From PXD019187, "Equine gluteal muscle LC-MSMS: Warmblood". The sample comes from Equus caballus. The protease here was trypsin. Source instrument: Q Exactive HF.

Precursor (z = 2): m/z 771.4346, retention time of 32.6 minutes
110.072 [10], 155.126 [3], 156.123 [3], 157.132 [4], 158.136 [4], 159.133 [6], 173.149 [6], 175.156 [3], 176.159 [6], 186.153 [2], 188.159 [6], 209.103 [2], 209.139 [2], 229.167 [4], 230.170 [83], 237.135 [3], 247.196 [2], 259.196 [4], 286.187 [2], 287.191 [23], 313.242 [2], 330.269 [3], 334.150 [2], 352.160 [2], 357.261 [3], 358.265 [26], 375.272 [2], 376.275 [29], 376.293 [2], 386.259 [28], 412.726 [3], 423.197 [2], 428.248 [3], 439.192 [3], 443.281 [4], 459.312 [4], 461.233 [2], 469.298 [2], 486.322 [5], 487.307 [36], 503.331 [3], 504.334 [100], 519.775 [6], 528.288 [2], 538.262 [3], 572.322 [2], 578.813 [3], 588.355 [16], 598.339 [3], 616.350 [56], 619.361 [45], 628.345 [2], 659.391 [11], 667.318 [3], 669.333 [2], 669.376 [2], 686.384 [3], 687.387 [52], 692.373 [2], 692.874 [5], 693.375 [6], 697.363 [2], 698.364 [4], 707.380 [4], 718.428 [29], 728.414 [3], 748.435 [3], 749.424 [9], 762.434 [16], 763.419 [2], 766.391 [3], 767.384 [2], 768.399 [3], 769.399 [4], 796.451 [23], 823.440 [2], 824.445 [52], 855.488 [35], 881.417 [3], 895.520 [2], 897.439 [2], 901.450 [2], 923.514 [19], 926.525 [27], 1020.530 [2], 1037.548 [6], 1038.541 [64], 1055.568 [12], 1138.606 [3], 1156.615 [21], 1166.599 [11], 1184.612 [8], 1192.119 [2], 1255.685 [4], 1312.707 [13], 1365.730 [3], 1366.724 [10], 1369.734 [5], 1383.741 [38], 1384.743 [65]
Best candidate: (tmt)-GHLFAAPDQK(tmt) (45%); another sequence or form (55%)
Neutral mass: 1540.855 Da
Ions assigned: 110.072 (imm(H)), 259.196 (a1), 287.191 (b1), 376.275 (y1), 487.307 (y2-NH3), 504.334 (y2), 519.775 (b8 2+), 619.361 (y3), 628.345 (y9 2+), 762.434 (parent-H2O 2+), 895.520 (a7), 923.514 (b7), 1020.530 (b8-H2O), 1038.541 (b8), 1138.606 (a9), 1166.599 (b9), 1255.685 (y9)